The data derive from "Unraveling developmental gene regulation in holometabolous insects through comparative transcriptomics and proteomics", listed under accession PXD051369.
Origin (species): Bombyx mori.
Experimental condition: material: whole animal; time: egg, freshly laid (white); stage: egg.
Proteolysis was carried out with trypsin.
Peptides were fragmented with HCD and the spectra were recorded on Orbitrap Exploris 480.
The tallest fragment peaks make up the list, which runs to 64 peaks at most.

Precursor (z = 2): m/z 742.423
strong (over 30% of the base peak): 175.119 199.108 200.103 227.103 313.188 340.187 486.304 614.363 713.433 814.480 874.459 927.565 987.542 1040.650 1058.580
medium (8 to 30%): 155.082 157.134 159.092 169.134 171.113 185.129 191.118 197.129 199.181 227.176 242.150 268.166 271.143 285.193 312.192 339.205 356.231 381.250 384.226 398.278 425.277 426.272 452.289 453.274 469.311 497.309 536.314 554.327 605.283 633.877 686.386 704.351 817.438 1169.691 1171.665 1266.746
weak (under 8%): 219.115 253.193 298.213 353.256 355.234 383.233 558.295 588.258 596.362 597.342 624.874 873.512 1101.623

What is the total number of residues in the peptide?
It contains 15 residues.

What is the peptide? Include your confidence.
AGALLALGLVNC(cam)GVR [0.99]

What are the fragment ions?
y(1)+ = 175.119, b(3)+ = 200.103, int(GAL) = 242.150, a(4)+ = 285.193, int(ALL) = 298.213, b(4)+ = 313.188, int(GALL) = 355.234, int(GLVN) = 384.226, a(5)+ = 398.278, b(5)+ = 426.272, a(6)+ = 469.311, b(6)+ = 497.309, y(5)-NH3+ = 588.258, y(5)+ = 605.283, y(6)+ = 704.351, y(7)+ = 817.438, y(8)+ = 874.459, y(9)+ = 987.542, y(10)+ = 1058.580, y(11)+ = 1171.665

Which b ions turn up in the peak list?
b3, b4, b5 and b6.